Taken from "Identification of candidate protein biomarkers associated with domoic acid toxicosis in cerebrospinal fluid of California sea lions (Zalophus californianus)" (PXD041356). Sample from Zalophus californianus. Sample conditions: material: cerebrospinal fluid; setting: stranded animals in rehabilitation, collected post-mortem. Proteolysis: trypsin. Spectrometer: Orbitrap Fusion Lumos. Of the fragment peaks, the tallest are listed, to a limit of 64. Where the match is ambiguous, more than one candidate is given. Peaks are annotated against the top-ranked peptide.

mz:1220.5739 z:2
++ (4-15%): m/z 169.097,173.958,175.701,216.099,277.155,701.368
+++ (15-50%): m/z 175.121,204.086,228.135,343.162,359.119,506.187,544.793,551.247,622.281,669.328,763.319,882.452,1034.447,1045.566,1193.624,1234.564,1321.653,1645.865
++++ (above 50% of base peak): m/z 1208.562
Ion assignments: 551.247 -> y5 | 622.281 -> y6 | 882.452 -> y8 | 1208.562 -> y11 | 1321.653 -> y12 | 359.119 -> b3 | 506.187 -> b4
Proposed peptides:
#1 DDQFLSDGQLLPDNFIAACTEK [fairly confident]
Chemical formula: C106H162N26O38S; Theoretical neutral mass: 2439.1264 Da; Explained intensity: 46%; Bonds covered: 7 of 21; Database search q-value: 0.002; Protein: S-formylglutathione hydrolase (ESD, A0A6J2CPE7); Position in protein: 225-246; Neutral mass: 2439.133 Da; Order not fixed by the main ion series: D1-Q3, L5-L10, P12-N14, F15-I16, A18-K22